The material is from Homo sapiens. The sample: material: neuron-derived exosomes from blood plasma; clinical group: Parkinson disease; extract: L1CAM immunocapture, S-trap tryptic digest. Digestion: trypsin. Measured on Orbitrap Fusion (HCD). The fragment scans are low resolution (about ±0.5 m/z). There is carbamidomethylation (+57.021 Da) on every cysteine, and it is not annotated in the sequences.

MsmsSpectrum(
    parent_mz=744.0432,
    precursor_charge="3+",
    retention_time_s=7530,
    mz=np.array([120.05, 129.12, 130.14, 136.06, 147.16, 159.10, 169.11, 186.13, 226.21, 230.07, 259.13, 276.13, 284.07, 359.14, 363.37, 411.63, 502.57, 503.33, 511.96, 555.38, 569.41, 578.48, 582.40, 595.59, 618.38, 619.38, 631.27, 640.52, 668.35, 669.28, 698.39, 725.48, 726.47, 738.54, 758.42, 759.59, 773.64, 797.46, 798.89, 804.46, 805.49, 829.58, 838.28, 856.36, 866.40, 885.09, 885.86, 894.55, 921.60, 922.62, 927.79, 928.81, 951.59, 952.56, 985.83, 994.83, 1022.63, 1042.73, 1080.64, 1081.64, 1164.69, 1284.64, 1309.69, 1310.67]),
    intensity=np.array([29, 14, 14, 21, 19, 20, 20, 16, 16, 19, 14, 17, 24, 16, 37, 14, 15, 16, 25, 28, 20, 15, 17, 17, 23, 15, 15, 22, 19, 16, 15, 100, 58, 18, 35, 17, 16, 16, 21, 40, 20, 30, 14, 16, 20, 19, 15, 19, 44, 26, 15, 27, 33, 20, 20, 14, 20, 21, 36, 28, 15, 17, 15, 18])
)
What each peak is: 147.16 (y_1); 276.13 (y_2); 503.33 (y_4); 618.38 (y_5); 804.46 (y_6); 951.59 (y_7); 1080.64 (y_8); 1309.69 (y_10); 555.38 (b_4); 668.35 (b_5); 725.48 (b_6); 363.37 (b_6++); 1022.63 (b_9); 511.96 (b_9++); 640.52 (b_11++); 1042.73 (b_17++); 921.60 (b_8 or b_15++); 120.05 (imm F); 159.10 (imm W); 726.47 (b_6 isotope); 952.56 (y_7 isotope); 1081.64 (y_8 isotope)
Best match: [Formyl]-LREQLGPVTQEFWDNLEK [0.75]